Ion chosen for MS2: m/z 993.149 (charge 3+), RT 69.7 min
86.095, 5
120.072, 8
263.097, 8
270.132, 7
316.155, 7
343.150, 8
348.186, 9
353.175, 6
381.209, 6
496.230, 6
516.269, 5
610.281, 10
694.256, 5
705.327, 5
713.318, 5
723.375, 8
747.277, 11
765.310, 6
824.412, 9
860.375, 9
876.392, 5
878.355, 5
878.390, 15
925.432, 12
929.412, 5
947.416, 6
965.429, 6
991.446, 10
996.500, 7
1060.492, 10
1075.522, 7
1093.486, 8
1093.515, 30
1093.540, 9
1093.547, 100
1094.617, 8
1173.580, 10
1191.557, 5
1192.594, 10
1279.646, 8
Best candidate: FDTDSQAIISLFVSSSSVPATTLNDYAK
Chance of being right: 0.90
Modifications: none
Explained intensity: 53%
Backbone bonds with an ion: 10 of 27
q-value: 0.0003
Precursor neutral mass: 2976.425 Da
Order not shown by the fragments: F1-Q6, I9-S16, S17-V18, A20-T21, N24-D25, Y26-K28
Peak assignments:
* 86.095 = immonium L/I
* 353.175 = y6-H2O^2+
* 381.209 = y3
* 610.281 = y5
* 694.256 = b6
* 723.375 = y6
* 765.310 = b7
* 824.412 = y7
* 860.375 = b8-H2O
* 878.390 = b8
* 996.500 = y9
* 1060.492 = b10-H2O
* 1075.522 = y10-H2O
* 1093.547 = y10
* 1173.580 = b11-H2O
* 1279.646 = y12

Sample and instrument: Sample details: organism: Helicobacter pylori. The enzyme used for digestion was trypsin.